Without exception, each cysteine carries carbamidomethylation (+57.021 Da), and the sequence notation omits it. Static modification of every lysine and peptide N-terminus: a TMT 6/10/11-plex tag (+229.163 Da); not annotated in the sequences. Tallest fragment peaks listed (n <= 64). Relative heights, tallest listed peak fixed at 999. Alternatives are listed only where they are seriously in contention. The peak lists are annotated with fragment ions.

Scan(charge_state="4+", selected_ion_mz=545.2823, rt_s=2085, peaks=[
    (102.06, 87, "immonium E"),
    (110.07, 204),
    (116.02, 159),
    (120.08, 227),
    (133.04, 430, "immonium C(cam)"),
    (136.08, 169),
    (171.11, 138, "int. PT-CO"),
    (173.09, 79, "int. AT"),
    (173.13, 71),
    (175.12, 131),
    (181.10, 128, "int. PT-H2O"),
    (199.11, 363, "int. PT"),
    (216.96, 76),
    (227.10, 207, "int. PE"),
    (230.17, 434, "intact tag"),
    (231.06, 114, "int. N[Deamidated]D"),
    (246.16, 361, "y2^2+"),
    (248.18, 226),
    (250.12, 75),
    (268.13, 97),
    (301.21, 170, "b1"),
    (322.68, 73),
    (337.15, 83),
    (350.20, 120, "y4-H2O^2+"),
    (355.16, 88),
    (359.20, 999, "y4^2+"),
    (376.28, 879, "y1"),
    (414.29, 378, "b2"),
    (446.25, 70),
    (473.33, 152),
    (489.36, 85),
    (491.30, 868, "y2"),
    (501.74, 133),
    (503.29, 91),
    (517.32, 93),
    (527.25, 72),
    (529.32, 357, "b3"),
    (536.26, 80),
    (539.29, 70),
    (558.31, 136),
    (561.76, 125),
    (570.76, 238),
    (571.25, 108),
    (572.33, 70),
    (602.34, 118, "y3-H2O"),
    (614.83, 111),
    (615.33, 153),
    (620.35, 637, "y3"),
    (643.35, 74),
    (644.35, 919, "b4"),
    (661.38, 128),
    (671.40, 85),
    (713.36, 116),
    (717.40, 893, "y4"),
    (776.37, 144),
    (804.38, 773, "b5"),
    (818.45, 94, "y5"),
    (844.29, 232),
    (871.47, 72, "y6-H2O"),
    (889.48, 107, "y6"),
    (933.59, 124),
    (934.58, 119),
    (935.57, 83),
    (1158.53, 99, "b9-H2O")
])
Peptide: AIN[Deamidated]DCPTSSLATPEDK (99%)
Modifications: deamidation on N3
Chemical formula: C86[13C]8H154N20[15N]2O34S
Calculated monoisotopic mass: 2177.0928 Da
Precursor mass error: +3.4 ppm
Bond coverage: 11 of 15
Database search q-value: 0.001

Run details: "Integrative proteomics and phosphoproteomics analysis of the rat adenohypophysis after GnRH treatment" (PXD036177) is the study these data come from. Species of origin: Rattus norvegicus. The sample: material: adenohypophysis; multiplexed conditions: negative control and GnRH (gonadorelin) treated. Digestion was done with trypsin. The measurements used Q Exactive HF as the mass spectrometer and HCD for fragmentation.